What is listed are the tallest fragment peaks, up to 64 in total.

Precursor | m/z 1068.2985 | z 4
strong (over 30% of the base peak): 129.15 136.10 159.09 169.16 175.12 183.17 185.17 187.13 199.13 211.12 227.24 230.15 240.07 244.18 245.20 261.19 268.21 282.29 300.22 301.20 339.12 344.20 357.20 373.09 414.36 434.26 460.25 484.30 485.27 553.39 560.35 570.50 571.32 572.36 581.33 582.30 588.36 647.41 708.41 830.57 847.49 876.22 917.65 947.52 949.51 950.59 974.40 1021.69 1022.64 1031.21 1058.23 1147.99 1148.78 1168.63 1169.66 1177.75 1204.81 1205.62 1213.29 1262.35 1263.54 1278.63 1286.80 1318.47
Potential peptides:
1) KPSFQPPPAAFPIAWNLLYADIASTSAHTIDKFQEQNR (0.90)
Mods: none; Elemental formula: C197H293N51O56; Bond coverage: 11 of 37; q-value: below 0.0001; Species: Mycolicibacterium smegmatis; Observed mass: 4269.165 Da; Order not shown by the fragments: K1-F4, P6-A9, A10-F11, P12-W15, N16-L17, Y19-H28, I30-D31, K32-N37
Marked peaks: imm(W) at 159.09, imm(Y) at 136.10, b9 at 950.59, y7 at 949.51, y20 2+ at 1147.99, y21 2+ at 1204.81, y1 at 175.12, y10 at 1278.63, b11 at 1168.63, b5 at 588.36, y23 2+ at 1318.47, b11 isotope at 1169.66, y9 at 1177.75, b4 at 460.25

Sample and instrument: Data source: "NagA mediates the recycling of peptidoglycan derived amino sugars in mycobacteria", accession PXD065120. Sampled organism(s): Mycolicibacterium smegmatis. Conditions of this sample: material: whole cells; medium: Middlebrook 7H9; time: mid-exponential phase (OD600 0.8); genotype: wild type. Enzymatic digestion was performed using trypsin. Spectra from Orbitrap Fusion. Low-resolution MS/MS; allow 0.5 m/z on fragment masses.